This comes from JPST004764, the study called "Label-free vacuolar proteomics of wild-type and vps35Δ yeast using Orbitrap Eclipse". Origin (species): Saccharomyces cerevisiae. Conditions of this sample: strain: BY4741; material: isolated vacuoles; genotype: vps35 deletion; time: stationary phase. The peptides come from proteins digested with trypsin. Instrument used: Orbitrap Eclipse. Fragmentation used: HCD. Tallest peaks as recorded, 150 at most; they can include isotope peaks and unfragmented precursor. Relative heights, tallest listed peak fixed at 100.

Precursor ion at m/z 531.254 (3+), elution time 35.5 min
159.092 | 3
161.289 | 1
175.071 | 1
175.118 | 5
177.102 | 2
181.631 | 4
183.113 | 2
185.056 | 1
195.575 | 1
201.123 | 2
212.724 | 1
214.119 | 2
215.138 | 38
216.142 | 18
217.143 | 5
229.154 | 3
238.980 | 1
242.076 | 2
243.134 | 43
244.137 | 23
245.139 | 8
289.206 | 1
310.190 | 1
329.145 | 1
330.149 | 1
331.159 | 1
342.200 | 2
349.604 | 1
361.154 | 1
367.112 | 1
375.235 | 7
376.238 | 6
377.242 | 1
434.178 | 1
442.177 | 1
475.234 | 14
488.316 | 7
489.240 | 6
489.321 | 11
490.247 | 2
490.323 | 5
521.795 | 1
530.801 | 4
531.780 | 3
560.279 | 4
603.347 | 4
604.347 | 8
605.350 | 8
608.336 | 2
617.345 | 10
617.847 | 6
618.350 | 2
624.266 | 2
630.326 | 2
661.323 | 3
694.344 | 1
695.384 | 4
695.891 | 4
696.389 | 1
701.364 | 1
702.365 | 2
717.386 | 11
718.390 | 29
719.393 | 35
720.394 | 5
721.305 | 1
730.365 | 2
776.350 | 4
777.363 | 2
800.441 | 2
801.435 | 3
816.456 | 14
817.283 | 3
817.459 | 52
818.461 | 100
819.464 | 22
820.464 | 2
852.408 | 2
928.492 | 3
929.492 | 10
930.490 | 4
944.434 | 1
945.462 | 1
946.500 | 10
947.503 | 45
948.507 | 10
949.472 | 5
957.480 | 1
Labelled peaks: 175.118 y1, 489.240 y4, 560.279 y5, 661.323 y6, 776.350 y7, 630.326 b6, 159.092 immonium W, 490.247 y4+i
Ranked matches:
1. VATMQVWDTAGQER - probable
Matched intensity: 4%
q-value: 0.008
Source protein: Ypt/Rab-type GTPase YPT7 (YPT7, P32939)
Species: Saccharomyces cerevisiae
Observed mass: 1590.740 Da
Likely co-fragmented peptide: IEVNDLSLR [z=2] - 243.134 b2, 342.200 b3, 375.235 y3, 488.316 y4, 603.347 y5, 717.386 y6, 816.456 y7